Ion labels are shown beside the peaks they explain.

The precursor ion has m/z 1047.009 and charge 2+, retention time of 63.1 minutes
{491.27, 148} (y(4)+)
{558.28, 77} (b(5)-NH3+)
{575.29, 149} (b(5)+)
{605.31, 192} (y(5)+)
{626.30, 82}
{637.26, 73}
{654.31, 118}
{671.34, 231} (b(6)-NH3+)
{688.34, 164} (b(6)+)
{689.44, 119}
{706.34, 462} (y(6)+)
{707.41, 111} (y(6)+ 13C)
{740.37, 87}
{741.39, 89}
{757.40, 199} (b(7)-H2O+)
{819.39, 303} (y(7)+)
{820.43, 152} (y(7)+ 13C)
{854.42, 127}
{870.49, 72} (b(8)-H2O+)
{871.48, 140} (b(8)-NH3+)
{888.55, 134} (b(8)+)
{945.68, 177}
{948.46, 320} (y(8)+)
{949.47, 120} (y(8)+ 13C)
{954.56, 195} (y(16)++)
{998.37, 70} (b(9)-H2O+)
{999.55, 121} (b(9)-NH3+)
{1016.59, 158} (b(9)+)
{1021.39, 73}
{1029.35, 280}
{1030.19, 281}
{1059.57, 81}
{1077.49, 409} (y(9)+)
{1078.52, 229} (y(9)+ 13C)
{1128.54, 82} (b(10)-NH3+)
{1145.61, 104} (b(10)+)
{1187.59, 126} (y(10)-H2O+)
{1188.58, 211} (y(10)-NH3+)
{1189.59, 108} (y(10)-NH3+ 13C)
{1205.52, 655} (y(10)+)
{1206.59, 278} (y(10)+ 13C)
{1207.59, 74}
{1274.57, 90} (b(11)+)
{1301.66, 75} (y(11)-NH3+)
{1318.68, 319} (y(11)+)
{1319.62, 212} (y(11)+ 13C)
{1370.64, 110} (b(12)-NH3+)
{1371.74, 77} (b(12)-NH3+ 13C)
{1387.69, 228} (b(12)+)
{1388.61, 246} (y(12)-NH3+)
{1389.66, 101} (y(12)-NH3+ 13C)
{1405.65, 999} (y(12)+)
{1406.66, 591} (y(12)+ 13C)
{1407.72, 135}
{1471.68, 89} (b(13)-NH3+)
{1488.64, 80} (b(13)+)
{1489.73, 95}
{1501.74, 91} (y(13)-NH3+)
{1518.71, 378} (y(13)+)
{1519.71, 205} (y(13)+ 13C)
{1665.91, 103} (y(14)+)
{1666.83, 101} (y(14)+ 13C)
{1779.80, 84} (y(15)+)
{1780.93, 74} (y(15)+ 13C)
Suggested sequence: ANQNFLSLQEELTNTENK - 99%
Mods: none
Molecular formula: C88H141N25O34
Share of listed intensity explained: 84%
Bonds covered: 13 of 17

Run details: The proteins underwent trypsin digestion. Instrument: LTQ Orbitrap Velos, CID. Fragment tolerance: 0.5 m/z.